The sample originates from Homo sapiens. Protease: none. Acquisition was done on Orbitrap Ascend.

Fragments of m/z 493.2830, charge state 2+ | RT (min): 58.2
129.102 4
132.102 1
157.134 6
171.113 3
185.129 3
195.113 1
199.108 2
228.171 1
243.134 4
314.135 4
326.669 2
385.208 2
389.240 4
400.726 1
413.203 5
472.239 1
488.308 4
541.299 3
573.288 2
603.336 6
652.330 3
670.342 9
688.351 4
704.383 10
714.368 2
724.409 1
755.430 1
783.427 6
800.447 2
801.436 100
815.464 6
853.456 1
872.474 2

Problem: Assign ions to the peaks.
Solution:
132.102: y1
157.134: a2
171.113: int(PT-CO)
185.129: b2
199.108: int(PT)
228.171: int(VK)
243.134: y2-H2O
314.135: int(PTD)
389.240: y3
413.203: int(PTDV)
472.239: int(DVKE)
488.308: y4
541.299: int(PTDVK)
603.336: y5
670.342: int(PTDVKE)
704.383: y6
783.427: y7-H2O
801.436: y7
872.474: y8

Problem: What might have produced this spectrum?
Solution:
#1 LAPTDVKEL (confidence 0.99)

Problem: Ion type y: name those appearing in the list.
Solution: y1, y3, y4, y5, y6, y7 and y8.

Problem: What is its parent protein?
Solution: Ataxin-2-like protein (ATXN2L, Q8WWM7), residues 501 to 509.

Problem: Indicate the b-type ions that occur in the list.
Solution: b2.

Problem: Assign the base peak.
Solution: Assignment for m/z 801.436: y7, i.e. the last 7 residues (PTDVKEL), charge 1+.